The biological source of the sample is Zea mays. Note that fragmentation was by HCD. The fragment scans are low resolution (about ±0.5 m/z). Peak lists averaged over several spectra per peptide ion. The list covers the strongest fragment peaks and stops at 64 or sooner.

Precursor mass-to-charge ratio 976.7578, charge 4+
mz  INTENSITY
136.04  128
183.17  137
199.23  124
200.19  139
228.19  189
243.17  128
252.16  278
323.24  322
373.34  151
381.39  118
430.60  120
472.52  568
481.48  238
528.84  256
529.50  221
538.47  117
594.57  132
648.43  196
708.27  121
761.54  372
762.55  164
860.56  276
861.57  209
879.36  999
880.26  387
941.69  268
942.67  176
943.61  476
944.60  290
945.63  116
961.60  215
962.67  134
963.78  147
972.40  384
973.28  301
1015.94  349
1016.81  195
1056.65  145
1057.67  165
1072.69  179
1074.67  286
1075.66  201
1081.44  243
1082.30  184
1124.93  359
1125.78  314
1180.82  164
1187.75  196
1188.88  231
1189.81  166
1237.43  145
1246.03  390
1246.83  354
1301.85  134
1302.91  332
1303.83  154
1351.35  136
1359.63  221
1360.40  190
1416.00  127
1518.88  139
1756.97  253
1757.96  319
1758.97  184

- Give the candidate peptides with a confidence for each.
  1) NHAPIDLVTLININQSMSWPAASQTEMPSRLDLLK (0.99)

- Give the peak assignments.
  373.34 is y3, 941.69 is y8, 1072.69 is y9, 1302.91 is y11, 1756.97 is y16, 879.36 is y16²⁺, 1081.44 is y19²⁺, 1188.88 is y21²⁺, 1246.03 is y22²⁺, 1359.63 is y24²⁺, 1416.00 is y25²⁺, 252.16 is b2, 323.24 is b3, 648.43 is b6, 761.54 is b7, 381.39 is b7²⁺, 860.56 is b8, 961.60 is b9, 481.48 is b9²⁺, 1187.75 is b11, 594.57 is b11²⁺, 708.27 is b13²⁺, 243.17 is y2-NH3, 943.61 is b9-H2O, 1056.65 is b10-H2O, 1057.67 is b10-NH3, 1015.94 is y18²⁺ or y27³⁺, 1074.67 is b10 or b19²⁺, 1124.93 is y20²⁺ or y30³⁺, 1301.85 is b12 or b24²⁺, 762.55 is b7 13C, 942.67 is y8 13C, 962.67 is b9 13C, 1303.83 is y11 13C